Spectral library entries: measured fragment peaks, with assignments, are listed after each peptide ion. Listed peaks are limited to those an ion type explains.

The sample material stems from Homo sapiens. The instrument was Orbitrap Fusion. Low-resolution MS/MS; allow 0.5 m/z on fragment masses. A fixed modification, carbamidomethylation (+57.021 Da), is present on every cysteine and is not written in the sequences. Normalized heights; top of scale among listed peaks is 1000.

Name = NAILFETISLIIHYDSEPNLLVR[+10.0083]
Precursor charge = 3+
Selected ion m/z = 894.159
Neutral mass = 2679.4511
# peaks
• 158.07;370 a2
• 185.11;169 y1
• 186.04;572 b2
• 271.05;103 a3
• 281.16;94 b3-H2O
• 282.15;162 b3-NH3
• 299.13;1000 b3
• 397.25;123 y3
• 676.73;190 y11²⁺
• 721.44;334 y6
• 722.45;117 y6+i
• 790.00;96 y13²⁺
• 846.59;90 y14²⁺
• 890.12;235 y15²⁺
• 937.55;288 y8
• 938.57;138 y8+i
• 946.70;130 y16²⁺
• 997.31;302 y17²⁺
• 1052.55;386 y9
• 1053.56;224 y9+i
• 1061.78;245 y18²⁺
• 1135.30;585 y19²⁺
• 1191.88;504 y20²⁺
• 1215.57;526 y10
• 1216.58;441 y10+i
• 1248.49;98 y21²⁺ or b22²⁺
• 1352.59;739 y11
• 1353.61;559 y11+i
• 1465.67;488 y12
• 1466.68;348 y12+i
• 1578.80;189 y13
• 1579.78;182 y13+i
• 1778.82;108 y15
• 1779.80;95 y15+i
Match probability: 99%

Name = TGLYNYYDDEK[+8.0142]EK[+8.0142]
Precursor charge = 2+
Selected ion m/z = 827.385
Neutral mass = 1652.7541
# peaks
• 136.20;443 Imm-Y
• 137.09;636 y1-H2O
• 155.13;167 y1
• 159.03;433 b2
• 266.19;219 y2-H2O
• 272.14;722 b3
• 284.17;222 y2
• 402.26;148 y3-H2O
• 407.25;204 a4
• 420.30;366 y3
• 531.30;157 b5-H2O or y4-H2O
• 532.23;210 b5-NH3
• 549.34;378 y4
• 664.35;366 y5
• 695.34;232 b6-NH3
• 712.36;245 b6
• 779.37;395 y6
• 942.46;1000 y7
• 943.42;341 y7+i
• 1105.46;846 y8
• 1106.48;403 y8+i
• 1202.54;266 y9-NH3
• 1203.48;134 y9-NH3+i
• 1219.53;836 y9
• 1220.54;381 y9+i
• 1382.61;590 y10
• 1383.59;293 y10+i
Match probability: 99%

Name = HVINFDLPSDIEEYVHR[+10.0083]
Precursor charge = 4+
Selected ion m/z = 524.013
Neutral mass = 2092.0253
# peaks
• 161.62;111 y2²⁺
• 185.13;628 y1
• 209.12;737 a2
• 237.08;897 b2
• 304.18;127 y2-H2O
• 322.14;441 y2
• 332.20;411 b3-H2O
• 350.22;416 b3
• 351.19;91 b3+i
• 419.02;222 y10³⁺
• 421.26;371 y3
• 464.23;783 b4
• 465.20;247 b4+i
• 535.80;103 y8²⁺
• 579.46;214 y9²⁺
• 583.31;125 a5
• 584.30;562 y4
• 585.25;140 y4+i
• 611.28;340 b5
• 612.28;142 b5+i
• 627.69;438 y10²⁺
• 695.34;87 y5-H2O
• 709.31;97 b6-NH3
• 713.40;554 y5
• 714.40;209 y5+i
• 726.37;1000 b6
• 727.32;504 b6+i
• 839.37;86 b7
• 842.38;936 y6
• 843.39;406 y6+i
• 955.48;315 y7
• 956.40;180 y7+i
• 1070.47;354 y8
• 1071.43;269 y8+i
• 1139.47;87 y9-H2O
• 1157.49;654 y9
• 1158.44;426 y9+i
Match probability: 99%